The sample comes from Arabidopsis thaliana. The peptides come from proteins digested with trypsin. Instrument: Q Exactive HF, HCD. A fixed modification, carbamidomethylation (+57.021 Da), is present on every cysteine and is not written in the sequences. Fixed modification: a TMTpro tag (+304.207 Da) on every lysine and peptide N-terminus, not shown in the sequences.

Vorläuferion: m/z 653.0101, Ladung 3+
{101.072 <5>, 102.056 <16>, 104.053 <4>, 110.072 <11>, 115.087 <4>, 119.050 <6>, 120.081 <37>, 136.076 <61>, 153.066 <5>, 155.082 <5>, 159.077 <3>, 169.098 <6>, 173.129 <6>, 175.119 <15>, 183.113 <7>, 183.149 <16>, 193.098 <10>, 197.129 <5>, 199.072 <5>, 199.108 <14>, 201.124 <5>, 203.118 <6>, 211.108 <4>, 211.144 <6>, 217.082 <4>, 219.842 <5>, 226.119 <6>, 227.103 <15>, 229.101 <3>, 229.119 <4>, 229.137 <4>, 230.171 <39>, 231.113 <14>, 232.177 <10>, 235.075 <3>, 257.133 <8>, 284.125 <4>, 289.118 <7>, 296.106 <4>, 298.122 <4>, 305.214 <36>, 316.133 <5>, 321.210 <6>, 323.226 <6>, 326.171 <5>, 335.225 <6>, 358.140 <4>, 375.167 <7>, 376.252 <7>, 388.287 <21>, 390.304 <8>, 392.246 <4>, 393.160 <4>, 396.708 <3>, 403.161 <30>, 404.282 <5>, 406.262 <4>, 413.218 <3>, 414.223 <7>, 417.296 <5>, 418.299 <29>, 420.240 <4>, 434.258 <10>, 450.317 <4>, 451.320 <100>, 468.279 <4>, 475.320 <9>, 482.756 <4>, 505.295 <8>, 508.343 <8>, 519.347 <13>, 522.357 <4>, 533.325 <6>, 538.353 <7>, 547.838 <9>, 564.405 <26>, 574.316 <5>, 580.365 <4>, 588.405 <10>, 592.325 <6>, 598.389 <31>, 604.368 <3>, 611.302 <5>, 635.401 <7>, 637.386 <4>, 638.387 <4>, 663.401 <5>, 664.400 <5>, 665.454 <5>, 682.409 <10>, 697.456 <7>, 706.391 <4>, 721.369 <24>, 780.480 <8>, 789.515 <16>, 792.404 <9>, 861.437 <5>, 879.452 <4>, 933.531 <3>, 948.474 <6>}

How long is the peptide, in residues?
12 residues.

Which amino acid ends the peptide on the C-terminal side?
Lysine [K].

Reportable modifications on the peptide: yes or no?
Yes, the following: oxidation on M8.

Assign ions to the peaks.
451.320 y1
598.389 y2
697.456 y3
434.258 b1
505.295 b2
592.325 b3
721.369 b4
792.404 b5
574.316 b3-H2O
861.437 b6-H2O
406.262 a1
102.056 E immonium
104.053 M immonium
120.081 F immonium
305.214 whole tag

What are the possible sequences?
EASEASSM[Oxidation]FVFK, probability 99%

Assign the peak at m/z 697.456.
For m/z 697.456, the assignment is y3: the last 3 residues (VFK), charge 1+.

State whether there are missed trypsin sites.
None present.

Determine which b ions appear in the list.
b1, b2, b3, b4 and b5.

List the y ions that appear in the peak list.
y1, y2 and y3.